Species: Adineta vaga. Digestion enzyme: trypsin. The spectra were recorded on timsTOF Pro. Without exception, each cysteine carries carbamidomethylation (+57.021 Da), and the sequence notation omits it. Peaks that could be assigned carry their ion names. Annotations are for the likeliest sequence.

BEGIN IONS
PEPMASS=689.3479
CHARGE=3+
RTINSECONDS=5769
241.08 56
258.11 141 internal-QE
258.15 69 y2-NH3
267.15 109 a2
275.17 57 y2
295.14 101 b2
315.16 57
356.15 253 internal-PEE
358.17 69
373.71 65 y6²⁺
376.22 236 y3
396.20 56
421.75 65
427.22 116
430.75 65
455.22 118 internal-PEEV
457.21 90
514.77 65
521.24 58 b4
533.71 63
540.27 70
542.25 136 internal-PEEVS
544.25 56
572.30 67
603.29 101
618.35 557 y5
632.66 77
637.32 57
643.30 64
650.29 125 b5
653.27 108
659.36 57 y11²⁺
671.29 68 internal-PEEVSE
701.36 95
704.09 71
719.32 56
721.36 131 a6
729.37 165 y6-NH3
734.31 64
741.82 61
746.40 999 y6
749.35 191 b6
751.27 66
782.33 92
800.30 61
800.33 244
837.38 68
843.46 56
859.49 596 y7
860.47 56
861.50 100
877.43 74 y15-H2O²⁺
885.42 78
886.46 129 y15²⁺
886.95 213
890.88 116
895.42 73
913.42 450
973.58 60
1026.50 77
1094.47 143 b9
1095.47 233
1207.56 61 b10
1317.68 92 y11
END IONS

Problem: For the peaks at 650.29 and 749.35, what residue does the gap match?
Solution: Gap 99.06: valine (V), residue mass 99.07.

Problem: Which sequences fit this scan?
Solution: FFPEEVSEELIQEITQK 0.99

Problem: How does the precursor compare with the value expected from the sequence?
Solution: The expected m/z is 689.3491, making the error -1.8 ppm.

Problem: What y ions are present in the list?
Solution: y2, y3, y5, y6, y7, y11 and y15.

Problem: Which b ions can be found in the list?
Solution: b2, b4, b5, b6, b9 and b10.

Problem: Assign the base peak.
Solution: Ion: y6. m/z: 746.40. Corresponds to the last 6 residues (QEITQK), charge 1+.